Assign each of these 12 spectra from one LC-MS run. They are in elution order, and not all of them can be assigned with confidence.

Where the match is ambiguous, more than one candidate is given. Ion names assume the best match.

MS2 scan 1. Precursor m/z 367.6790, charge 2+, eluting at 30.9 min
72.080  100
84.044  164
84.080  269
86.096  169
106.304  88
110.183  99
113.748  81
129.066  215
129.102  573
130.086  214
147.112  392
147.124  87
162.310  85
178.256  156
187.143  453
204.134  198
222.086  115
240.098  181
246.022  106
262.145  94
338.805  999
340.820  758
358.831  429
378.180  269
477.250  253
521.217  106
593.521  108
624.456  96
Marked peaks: -
Putative IDs: unassigned
Observed mass: 733.343 Da

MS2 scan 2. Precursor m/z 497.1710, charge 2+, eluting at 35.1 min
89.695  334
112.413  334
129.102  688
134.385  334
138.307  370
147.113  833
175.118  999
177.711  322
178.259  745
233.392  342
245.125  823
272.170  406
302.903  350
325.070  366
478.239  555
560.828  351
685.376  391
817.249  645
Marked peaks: -
Putative IDs: unassigned
Observed mass: 992.327 Da

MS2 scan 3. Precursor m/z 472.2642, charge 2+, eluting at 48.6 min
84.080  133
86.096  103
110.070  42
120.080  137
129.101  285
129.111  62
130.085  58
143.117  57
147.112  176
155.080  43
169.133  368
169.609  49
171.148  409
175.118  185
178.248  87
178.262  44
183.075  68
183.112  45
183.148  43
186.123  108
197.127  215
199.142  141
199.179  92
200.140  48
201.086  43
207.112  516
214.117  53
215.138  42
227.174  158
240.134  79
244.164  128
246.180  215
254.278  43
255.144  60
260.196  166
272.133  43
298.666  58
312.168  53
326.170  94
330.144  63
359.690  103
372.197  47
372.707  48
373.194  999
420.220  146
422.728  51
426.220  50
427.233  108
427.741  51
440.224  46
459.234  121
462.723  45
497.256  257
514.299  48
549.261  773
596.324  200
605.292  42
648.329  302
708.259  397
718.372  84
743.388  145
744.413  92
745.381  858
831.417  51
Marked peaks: 373.194 y7++, 745.381 y7, 549.261 y5, 171.148 a2, 648.329 y6, 175.118 y1, 420.220 y4, 199.142 b2, 326.170 internal-PVE, 129.111 immonium R, 422.728 y8++
Putative IDs:
* VVPVESSAR (95%)
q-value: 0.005
Observed mass: 942.514 Da

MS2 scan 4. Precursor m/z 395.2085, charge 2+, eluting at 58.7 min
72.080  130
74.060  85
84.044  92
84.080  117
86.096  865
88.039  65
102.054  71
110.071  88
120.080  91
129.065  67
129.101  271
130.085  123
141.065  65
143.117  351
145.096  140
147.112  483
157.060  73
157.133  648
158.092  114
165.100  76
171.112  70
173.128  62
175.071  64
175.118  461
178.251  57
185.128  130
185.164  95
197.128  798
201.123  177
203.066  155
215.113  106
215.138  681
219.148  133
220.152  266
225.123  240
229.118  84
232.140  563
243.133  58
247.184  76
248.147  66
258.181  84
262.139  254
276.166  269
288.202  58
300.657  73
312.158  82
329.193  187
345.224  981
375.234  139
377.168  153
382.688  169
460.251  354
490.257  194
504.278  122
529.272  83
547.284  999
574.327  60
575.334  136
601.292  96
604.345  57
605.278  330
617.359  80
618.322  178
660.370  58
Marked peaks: 547.284 y5, 345.224 y3, 86.096 immonium L/I, 215.138 a2, 232.140 y2, 175.118 y1, 460.251 y4, 143.117 internal-LG-CO, 225.123 b2-H2O, 201.123 internal-LS, 203.066 internal-SD, 158.092 y1-NH3, 215.113 y2-NH3, 84.044 immonium E-H2O, 229.118 internal-DL, 529.272 y5-H2O, 312.158 b3-H2O, 102.054 a1, 171.112 internal-LG, 88.039 immonium D, 175.071 internal-SD-CO, 173.128 internal-LS-CO, 243.133 b2, 660.370 y6
Putative IDs:
* ELSDLGR (95%)
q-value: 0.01
Observed mass: 788.402 Da

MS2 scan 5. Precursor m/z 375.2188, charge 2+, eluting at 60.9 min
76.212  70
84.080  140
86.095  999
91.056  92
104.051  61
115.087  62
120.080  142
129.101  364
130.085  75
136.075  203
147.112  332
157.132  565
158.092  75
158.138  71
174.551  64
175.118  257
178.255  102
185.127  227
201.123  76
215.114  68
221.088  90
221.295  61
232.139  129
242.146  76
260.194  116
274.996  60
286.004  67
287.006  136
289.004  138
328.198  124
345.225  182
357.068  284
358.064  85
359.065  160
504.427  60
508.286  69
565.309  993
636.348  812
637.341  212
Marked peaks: 86.095 immonium L/I, 565.309 y5, 636.348 y6, 157.132 a2, 175.118 y1, 185.127 b2, 136.075 immonium Y, 345.225 y3, 232.139 y2, 328.198 y3-NH3, 242.146 b3, 158.092 y1-NH3, 158.138 a2 13C, 508.286 y4, 215.114 y2-NH3
Putative IDs:
* LAGYIGR (95%)
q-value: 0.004
Observed mass: 748.423 Da

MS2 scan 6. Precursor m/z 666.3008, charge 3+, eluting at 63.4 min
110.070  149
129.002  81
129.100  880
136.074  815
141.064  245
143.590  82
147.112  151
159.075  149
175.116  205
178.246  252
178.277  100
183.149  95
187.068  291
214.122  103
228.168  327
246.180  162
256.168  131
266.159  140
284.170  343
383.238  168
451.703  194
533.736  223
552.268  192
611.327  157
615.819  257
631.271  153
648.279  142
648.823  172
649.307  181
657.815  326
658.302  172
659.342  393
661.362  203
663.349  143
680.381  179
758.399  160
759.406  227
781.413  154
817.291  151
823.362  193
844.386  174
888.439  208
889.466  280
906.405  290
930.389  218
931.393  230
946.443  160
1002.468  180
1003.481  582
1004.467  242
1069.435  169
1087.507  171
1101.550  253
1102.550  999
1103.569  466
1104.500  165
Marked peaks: -
Putative IDs: no reliable match
Observed mass: 1995.881 Da

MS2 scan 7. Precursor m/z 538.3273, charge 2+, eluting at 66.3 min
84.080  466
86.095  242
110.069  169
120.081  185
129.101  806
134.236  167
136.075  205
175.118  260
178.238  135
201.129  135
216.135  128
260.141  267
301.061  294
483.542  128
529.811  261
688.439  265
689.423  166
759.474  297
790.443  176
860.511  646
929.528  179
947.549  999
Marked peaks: 947.549 y9, 860.511 y8, 84.080 immonium K-NH3, 759.474 y7, 688.439 y6, 529.811 prec-NH3++, 175.118 y1, 86.095 immonium L/I, 929.528 y9-H2O, 216.135 b2
Putative IDs:
* KSTASSLLLR (95%)
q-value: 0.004
Observed mass: 1074.640 Da

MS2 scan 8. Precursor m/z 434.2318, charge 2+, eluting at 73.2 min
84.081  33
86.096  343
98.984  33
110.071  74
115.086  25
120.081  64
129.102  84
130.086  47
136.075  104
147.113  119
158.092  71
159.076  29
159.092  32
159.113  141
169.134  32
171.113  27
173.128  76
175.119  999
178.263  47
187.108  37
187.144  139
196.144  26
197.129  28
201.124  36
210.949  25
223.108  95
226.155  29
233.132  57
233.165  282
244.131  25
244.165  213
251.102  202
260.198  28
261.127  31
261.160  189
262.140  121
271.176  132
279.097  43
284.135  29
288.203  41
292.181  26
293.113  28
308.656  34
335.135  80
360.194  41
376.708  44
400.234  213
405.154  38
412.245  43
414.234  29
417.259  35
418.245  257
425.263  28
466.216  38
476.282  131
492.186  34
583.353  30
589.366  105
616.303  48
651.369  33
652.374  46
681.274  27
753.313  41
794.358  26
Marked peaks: 175.119 y1, 86.096 immonium L/I, 251.102 a2, 271.176 y2-NH3, 476.282 y4, 589.366 y5, 136.075 immonium Y, 158.092 y1-NH3, 279.097 b2, 288.203 y2
Putative IDs:
* DYISTLR (50%)
Observed mass: 866.449 Da

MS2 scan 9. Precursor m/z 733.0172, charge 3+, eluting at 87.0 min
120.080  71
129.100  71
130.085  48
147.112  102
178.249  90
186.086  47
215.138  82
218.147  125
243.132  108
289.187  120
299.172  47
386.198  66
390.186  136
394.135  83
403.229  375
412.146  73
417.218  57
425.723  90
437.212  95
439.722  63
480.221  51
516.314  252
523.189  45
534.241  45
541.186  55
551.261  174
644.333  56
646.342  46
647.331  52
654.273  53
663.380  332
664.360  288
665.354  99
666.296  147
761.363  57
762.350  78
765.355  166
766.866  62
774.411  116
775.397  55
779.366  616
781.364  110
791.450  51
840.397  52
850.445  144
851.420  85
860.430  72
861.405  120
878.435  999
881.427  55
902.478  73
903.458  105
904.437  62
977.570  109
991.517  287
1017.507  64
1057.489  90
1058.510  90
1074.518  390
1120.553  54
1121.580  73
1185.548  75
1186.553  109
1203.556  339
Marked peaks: 878.435 b10, 779.366 b9, 218.147 y2, 861.405 b10-NH3, 147.112 y1, 762.350 b9-NH3, 860.430 b10-H2O, 129.100 y1-H2O, 904.437 y10, 761.363 b9-H2O, 130.085 y1-NH3, 299.172 y7-H2O++
Putative IDs:
* SPQPAPGSGVTAENSSDAAASPAK (45%)
Observed mass: 2196.030 Da

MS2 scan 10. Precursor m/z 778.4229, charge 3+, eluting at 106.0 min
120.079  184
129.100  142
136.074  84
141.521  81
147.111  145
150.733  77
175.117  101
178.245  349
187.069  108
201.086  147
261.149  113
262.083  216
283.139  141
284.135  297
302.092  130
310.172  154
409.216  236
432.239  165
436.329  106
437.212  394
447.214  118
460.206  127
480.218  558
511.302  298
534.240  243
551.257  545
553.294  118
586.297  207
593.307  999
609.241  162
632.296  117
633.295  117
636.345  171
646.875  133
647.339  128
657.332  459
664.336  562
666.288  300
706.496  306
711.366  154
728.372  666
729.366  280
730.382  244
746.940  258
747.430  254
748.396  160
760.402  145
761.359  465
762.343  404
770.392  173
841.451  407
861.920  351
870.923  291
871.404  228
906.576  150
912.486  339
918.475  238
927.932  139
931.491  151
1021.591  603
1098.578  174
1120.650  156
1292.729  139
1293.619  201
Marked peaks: -
Putative IDs: none found
Observed mass: 2332.247 Da

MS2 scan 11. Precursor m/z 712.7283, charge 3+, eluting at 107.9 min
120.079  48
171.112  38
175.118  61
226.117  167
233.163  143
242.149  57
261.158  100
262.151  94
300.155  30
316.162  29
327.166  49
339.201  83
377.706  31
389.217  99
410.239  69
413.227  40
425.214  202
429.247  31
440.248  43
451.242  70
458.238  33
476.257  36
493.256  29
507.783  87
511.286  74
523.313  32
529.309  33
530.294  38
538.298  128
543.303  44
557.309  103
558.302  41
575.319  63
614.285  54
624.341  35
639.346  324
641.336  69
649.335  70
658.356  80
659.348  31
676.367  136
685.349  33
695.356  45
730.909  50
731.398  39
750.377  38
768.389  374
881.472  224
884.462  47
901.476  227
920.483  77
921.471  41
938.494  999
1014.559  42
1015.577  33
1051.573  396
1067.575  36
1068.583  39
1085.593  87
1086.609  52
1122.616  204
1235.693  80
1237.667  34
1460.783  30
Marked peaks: -
Putative IDs: no reliable match
Observed mass: 2135.163 Da

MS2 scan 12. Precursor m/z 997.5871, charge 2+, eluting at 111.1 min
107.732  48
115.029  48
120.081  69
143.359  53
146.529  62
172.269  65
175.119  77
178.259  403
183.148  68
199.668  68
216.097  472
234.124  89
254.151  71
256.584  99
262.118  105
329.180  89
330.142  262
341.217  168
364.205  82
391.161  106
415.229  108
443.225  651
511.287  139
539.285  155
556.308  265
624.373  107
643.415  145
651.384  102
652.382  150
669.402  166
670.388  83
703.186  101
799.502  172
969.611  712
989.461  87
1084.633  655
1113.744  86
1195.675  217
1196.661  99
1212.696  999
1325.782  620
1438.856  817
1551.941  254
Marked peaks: -
Putative IDs: no peptide assigned
Observed mass: 1993.160 Da

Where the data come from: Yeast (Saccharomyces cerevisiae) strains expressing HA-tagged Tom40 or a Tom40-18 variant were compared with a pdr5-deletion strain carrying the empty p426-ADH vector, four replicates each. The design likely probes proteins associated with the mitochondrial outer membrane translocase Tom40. The proteins underwent trypsin digestion. Peptide fragmentation: HCD.